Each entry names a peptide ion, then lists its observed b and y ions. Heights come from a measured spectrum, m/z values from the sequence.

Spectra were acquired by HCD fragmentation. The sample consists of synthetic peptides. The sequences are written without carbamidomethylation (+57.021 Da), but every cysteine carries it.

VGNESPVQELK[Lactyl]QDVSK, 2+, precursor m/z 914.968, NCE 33
147.113=19% [y(1)]
157.097=13% [b(2)]
234.145=22% [y(2)]
271.140=18% [b(3)]
333.213=9% [y(3)]
400.183=8% [b(4)]
448.240=17% [y(4)]
487.215=10% [b(5)]
576.299=26% [y(5)]
671.864=10% [y(11)^2+]
683.336=5% [b(7)]
715.380=5% [y(12)^2+]
776.415=31% [y(6)]
889.499=28% [y(7)]
1018.542=23% [y(8)]
1146.600=32% [y(9)]
1245.668=14% [y(10)]
1342.721=100% [y(11)]
1429.753=30% [y(12)]

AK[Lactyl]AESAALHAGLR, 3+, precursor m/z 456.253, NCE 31
175.119=39% [y(1)]
272.160=89% [b(2)]
277.164=44% [y(5)^2+]
288.203=17% [y(2)]
315.658=1% [b(6)^2+]
333.706=16% [y(6)^2+]
343.198=25% [b(3)]
345.224=21% [y(3)]
351.177=1% [b(7)^2+]
369.224=20% [y(7)^2+]
404.743=20% [y(8)^2+]
416.262=66% [y(4)]
448.259=61% [y(9)^2+]
472.240=6% [b(4)]
476.248=4% [b(9)^2+]
511.767=1% [b(10)^2+]
512.780=32% [y(10)^2+]
548.299=100% [y(11)^2+]
553.320=100% [y(5)]
559.272=2% [b(5)]
630.309=6% [b(6)]
648.357=4% [y(12)^2+]
666.405=45% [y(6)]
701.346=4% [b(7)]
737.442=48% [y(7)]
808.479=21% [y(8)]
814.430=1% [b(8)]
895.511=36% [y(9)]
1024.553=3% [y(10)]
1095.591=1% [y(11)]

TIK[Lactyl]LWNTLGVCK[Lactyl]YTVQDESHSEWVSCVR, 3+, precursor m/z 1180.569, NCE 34
175.119=39% [y(1)]
215.139=18% [b(2)]
415.255=100% [b(3)]
528.339=14% [b(4)]

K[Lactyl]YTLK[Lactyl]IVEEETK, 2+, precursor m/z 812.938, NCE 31
147.113=27% [y(1)]
248.160=38% [y(2)]
364.187=83% [b(2)]
377.203=17% [y(3)]
465.234=100% [b(3)]
506.246=33% [y(4)]
524.282=12% [y(8)^2+]
560.318=18% [b(8)^2+]
578.318=17% [b(4)]
624.840=5% [b(9)^2+]
635.288=69% [y(5)]
734.357=71% [y(6)]
778.435=10% [b(5)]
847.441=83% [y(7)]
891.519=2% [b(6)]
990.587=1% [b(7)]
1047.557=56% [y(8)]
1119.630=2% [b(8)]
1160.641=45% [y(9)]
1261.689=99% [y(10)]
1377.715=2% [b(10)]
1424.752=11% [y(11)]

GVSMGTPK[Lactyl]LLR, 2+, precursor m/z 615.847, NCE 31
157.097=58% [b(2)]
175.119=30% [y(1)]
244.129=46% [b(3)]
288.203=10% [y(2)]
349.732=14% [y(5)^2+]
375.170=1% [b(4)]
400.255=5% [y(6)^2+]
401.287=6% [y(3)]
432.191=1% [b(5)]
472.250=2% [b(9)^2+]
528.792=8% [b(10)^2+]
537.802=1% [y(9)^2+]
587.337=1% [y(10)^2+]
601.403=3% [y(4)]
630.292=1% [b(7)]
698.456=90% [y(5)]
799.504=16% [y(6)]
830.408=2% [b(8)]
856.525=100% [y(7)]
987.566=17% [y(8)]
1056.576=7% [b(10)]
1074.598=39% [y(9)]

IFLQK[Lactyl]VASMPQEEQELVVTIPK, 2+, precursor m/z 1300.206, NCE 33
147.113=27% [y(1)]
244.166=86% [y(2)]
261.160=100% [b(2)]
357.250=27% [y(3)]
458.297=28% [y(4)]
702.419=34% [b(5)]
1509.816=87% [y(13)]
1798.926=30% [y(16)]

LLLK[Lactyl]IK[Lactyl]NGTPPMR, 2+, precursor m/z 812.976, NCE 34
175.119=59% [y(1)]
227.175=45% [b(2)]
306.159=3% [y(2)]
340.259=10% [b(3)]
403.212=13% [y(3)]
427.292=37% [b(6)^2+]
500.265=100% [y(4)]
540.376=25% [b(4)]
601.313=10% [y(5)]
653.460=5% [b(5)]
658.334=29% [y(6)]
772.377=51% [y(7)]
853.576=3% [b(6)]
972.493=100% [y(8)]
1085.577=96% [y(9)]
1285.693=50% [y(10)]
1398.777=28% [y(11)]